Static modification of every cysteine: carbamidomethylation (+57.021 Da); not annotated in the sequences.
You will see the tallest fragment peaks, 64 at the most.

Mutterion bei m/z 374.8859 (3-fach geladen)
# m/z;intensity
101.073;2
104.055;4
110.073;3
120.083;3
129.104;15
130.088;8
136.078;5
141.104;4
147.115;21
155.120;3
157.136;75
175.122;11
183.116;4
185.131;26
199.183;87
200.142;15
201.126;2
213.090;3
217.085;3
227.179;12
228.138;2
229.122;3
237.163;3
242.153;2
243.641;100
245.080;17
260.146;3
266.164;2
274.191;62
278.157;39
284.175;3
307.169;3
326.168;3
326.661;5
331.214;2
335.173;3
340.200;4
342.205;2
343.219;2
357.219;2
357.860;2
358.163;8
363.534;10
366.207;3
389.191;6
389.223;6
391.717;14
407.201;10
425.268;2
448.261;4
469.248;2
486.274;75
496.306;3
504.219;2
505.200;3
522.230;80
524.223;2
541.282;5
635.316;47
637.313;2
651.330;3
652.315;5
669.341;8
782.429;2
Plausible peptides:
1. NLLIQEQHK (very likely)
Precursor error: +14.7 ppm
Taxon: Carnobacterium divergens
Measured neutral mass: 1121.636 Da
Residues the ladder does not order: N1-L2, E6-Q7
Peak assignments:
101.073 imm. Q
110.073 imm. H
129.104 y1-H2O
130.088 y1-NH3
147.115 y1
200.142 a2
228.138 b2
266.164 y2-H2O
284.175 y2
326.168 y5-H2O^2+
326.661 y5-NH3^2+
335.173 y5^2+
391.717 y6^2+
448.261 y7^2+
541.282 y4
651.330 y5-H2O
652.315 y5-NH3
669.341 y5
782.429 y6

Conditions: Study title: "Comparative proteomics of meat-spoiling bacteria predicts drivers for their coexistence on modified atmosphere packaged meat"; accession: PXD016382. Conditions of this sample: material: bacterial cells; medium: meat simulation medium; time: exponential growth phase. Digestion of the proteins employed trypsin. Fragment spectra were generated by HCD and measured on Q Exactive HF-X.